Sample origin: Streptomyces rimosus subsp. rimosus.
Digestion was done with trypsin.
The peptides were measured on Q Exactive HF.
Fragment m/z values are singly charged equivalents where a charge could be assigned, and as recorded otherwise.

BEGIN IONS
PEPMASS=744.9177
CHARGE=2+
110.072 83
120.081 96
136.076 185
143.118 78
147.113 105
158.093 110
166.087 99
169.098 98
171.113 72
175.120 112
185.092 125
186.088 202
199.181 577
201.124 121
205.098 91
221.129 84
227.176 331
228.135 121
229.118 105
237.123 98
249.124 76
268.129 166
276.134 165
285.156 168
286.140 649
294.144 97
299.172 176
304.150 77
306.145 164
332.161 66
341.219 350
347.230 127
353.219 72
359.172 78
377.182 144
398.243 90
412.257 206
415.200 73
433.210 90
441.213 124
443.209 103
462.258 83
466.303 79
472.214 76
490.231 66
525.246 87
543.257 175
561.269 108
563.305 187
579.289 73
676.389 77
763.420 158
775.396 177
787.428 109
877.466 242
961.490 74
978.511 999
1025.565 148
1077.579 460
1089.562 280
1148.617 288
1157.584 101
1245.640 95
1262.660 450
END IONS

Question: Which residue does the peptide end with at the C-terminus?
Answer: Lysine, i.e. K.

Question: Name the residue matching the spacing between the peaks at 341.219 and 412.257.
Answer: The distance between the peaks is 71.038, which fits the residue mass of alanine (A), 71.037.

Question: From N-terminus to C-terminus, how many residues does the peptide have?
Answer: 14 amino acid residues.

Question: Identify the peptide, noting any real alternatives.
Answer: ILNAVTNSLTDSIK - very strong, 99%

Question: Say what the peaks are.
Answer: 143.118 is int(AV-CO), 147.113 is y1, 158.093 is int(NA-CO), 171.113 is int(AV), 186.088 is int(NA), 199.181 is a2, 201.124 is int(VT), 227.176 is b2, 228.135 is int(LN), 285.156 is int(NAV), 299.172 is int(LNA), 341.219 is b3, 347.230 is y3, 398.243 is int(LNAV), 412.257 is b4, 462.258 is y4, 563.305 is y5, 676.389 is y6, 763.420 is y7, 877.466 is y8, 961.490 is y9-NH3, 978.511 is y9, 1077.579 is y10, 1148.617 is y11, 1245.640 is y12-NH3, 1262.660 is y12

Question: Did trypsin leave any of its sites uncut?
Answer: It has none.